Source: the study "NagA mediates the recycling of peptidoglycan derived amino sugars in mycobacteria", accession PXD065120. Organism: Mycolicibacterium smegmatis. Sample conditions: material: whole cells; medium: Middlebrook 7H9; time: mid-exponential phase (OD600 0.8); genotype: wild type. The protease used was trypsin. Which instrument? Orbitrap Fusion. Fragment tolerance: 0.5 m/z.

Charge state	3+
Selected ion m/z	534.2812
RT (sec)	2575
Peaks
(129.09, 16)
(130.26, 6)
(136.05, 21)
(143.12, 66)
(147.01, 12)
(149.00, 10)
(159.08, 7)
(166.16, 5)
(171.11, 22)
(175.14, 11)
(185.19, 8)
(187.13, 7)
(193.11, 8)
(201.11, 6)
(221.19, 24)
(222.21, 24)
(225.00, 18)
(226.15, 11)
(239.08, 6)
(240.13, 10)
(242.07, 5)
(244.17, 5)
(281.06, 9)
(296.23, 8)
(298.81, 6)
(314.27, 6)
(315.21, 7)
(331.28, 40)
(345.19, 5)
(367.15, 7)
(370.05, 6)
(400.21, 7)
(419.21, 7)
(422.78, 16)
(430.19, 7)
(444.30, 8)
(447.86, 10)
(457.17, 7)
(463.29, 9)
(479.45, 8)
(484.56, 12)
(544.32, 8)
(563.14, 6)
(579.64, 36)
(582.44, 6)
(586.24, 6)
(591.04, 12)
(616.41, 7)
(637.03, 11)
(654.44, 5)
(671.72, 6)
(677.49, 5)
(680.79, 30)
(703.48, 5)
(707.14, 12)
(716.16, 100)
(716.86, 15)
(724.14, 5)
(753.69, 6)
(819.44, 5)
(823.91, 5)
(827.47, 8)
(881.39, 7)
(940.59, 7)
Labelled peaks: y1 +R 175.14, y2 +R 331.28, y2²⁺ 166.16, y5 +IGD 616.41, y7²⁺ +VE 422.78, y8²⁺ +I 479.45, y10²⁺ +AE 579.64, y11²⁺ +D 637.03, y12²⁺ +S 680.79, y13²⁺ +A 716.16, b2 +AV 171.11, b3 +A 242.07, b5 +SD 444.30, a2 143.12
Likeliest peptide: AVASDAEIVEIGDRR
Probability: 0.99
Next best: none
Modified residues: none | Chemical formula: C66H113N21O25 | Calculated mass: 1599.8216 Da | Bond coverage: 9 of 14 | Protein's organism: Mycolicibacterium smegmatis | Residues the ladder does not order: A1-V2, A6-E7, V9-E10, I11-D13